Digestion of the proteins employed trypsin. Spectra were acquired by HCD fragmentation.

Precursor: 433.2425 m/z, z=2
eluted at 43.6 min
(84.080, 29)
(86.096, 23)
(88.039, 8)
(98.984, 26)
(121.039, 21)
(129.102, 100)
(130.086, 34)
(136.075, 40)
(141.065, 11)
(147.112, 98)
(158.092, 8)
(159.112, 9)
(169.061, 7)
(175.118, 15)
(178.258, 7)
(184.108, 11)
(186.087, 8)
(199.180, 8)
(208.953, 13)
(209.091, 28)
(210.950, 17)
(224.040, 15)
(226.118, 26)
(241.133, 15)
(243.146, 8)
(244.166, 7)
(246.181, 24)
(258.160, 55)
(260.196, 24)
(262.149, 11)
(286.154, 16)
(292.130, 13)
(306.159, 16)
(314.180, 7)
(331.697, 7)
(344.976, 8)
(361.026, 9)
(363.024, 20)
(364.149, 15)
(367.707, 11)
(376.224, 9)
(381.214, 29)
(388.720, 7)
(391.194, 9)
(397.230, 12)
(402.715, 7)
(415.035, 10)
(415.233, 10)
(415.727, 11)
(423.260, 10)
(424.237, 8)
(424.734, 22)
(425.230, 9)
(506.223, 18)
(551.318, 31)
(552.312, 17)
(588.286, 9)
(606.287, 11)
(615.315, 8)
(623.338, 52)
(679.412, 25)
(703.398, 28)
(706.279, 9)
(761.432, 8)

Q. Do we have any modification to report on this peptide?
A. No.

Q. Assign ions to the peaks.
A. K-17 immonium at 84.080 | L/I immonium at 86.096 | y(1)-18 at 129.102 | y(1)-17 at 130.086 | Y immonium at 136.075 | y(1) at 147.112 | b(2)-17 at 226.118 | b(2) at 243.146 | y(2) at 260.196 | b(3) at 314.180 | int(AEY) at 364.149 | y(6)-17^2 at 367.707 | y(6)^2 at 376.224 | y(3) at 423.260 | precursor-18^2 at 424.237 | precursor-17^2 at 424.734 | b(5) at 606.287 | y(5) at 623.338

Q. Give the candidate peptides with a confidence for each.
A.
1. NKAEYLK, probability 0.99

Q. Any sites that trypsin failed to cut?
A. The enzyme failed to cut after K2, giving a count of 1.

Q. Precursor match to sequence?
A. Calculated m/z 433.2425 implies an error of -0.1 ppm.

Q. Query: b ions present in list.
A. b2, b3 and b5.

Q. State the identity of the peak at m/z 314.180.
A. m/z 314.180 is due to b(3), that is, the first 3 residues (NKA), charge 1+.